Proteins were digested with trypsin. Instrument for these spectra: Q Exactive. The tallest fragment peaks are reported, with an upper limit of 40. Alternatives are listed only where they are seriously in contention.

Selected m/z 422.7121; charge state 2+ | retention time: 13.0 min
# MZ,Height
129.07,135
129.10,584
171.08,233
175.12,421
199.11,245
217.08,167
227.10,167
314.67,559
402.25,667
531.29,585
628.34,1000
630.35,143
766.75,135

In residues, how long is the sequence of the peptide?
Peptide length = 7 residues.

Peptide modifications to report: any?
The answer is no.

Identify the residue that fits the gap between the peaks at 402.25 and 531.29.
Gap 129.04: glutamate (E), residue mass 129.04.

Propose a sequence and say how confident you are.
TDPEVQR
Match confidence: confident

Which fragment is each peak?
628.34 [y5], 402.25 [y3], 531.29 [y4], 314.67 [y5++], 175.12 [y1], 199.11 [internal PE-CO], 217.08 [b2], 227.10 [internal PE]

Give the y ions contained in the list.
y1, y3, y4 and y5.

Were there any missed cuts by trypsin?
Zero.